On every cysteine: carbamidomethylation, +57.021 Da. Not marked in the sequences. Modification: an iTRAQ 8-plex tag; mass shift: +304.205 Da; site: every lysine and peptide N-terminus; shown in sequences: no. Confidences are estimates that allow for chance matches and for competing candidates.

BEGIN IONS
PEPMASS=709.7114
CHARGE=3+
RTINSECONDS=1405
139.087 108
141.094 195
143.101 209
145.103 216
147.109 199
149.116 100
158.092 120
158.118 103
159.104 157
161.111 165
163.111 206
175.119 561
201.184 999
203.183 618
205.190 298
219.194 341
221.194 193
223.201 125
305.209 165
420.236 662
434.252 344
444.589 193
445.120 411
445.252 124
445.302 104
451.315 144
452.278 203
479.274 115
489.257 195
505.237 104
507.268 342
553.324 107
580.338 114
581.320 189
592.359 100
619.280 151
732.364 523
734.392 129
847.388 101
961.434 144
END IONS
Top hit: DSINKNDLNNSER
Probability: 99%
Error: -2.5 ppm | Intensity explained: 36% | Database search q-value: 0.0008 | Source protein: ESF1 homolog (Esf1, Q76MT4) | Location: 125-137 | Precursor neutral mass: 2126.112 Da | Order taken from the database: I3-N4, N10-E12
Peaks accounted for: {"y1-NH3": 158.092, "y1": 175.119, "intact tag": 305.209, "b1": 420.236, "a2": 479.274, "b2-H2O": 489.257, "y4": 505.237, "b2": 507.268, "a3": 592.359, "y5": 619.280, "y6": 732.364, "b4": 734.392, "y7": 847.388, "y8": 961.434}

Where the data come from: The biological material was derived from Rattus rattus. Conditions of this sample: material: INS-1E insulinoma cells; strain: INS-1E. Cleavage enzyme: trypsin. Data were collected with HCD fragmentation on LTQ Orbitrap Velos.